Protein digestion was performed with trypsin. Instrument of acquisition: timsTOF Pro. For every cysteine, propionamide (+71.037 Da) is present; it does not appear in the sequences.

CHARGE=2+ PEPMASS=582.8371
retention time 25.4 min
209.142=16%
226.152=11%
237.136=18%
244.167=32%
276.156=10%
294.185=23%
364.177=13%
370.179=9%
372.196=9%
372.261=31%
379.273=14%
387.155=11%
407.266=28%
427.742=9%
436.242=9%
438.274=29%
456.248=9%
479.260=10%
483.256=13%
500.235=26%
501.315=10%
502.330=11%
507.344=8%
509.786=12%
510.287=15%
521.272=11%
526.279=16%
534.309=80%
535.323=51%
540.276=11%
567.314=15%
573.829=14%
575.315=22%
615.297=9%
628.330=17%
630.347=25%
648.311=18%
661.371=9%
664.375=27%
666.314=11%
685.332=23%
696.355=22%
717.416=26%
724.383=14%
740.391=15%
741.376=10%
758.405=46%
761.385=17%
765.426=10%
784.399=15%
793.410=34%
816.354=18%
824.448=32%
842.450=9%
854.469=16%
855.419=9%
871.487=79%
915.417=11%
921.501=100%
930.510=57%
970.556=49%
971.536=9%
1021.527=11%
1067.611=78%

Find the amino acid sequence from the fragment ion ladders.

Precursor (2+) at m/z 582.8371: neutral mass 1163.660 Da.

y series, read from the C-terminus, beginning at water plus a proton (19.018):
y2 244.167: +225.149 = possibly K + P (order not shown)
y3 372.261: +128.094 = K
y5 630.347: +258.086 = possibly E + E
y6 758.405: +128.058 = Q
y7 871.487: +113.082 = L/I
y8 970.556: +99.069 = V
y9 1067.611: +97.055 = P
Gap between the last y ion and the whole peptide (MH+): 97.06 = P

b series from the N-terminal end, starting value H+ (1.007):
b(n) 294.185: +293.178 = possibly H + R (order not shown)
b(n) 407.266: +113.081 = L/I
b(n) 535.323: +128.057 = Q
b(n) 664.375: +129.052 = E
b(n) 793.410: +129.035 = E
b(n) 921.501: +128.091 = K
Mass difference, last b ion to MH+ minus H2O: 225.16 = possibly K + P (order not shown)

Putting the steps together: PPVLQEEK[225.149 Da]. This is not a full sequence. Leu and Ile weigh the same, so both are written L.

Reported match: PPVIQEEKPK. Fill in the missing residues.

The gap of 225.149 is PK, calculated 225.148.
Its calculated mass is 1163.655 Da, and the precursor gives 1163.660.

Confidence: firm, 99%
Explained peaks:
244.167: y2
294.185: b3
372.261: y3
379.273: a4
407.266: b4
427.742: y7-NH3++
436.242: y7++
438.274: int PVIQ
500.235: int IQEE
509.786: b9++
510.287: b9++ 13C
534.309: y9++
535.323: b5
567.314: int PVIQE
573.829: precursor-H2O++
630.347: y5
664.375: b6
696.355: int PVIQEE
740.391: y6-H2O
741.376: y6-NH3
758.405: y6
793.410: b7
854.469: y7-NH3
871.487: y7
921.501: b8
970.556: y8
1067.611: y9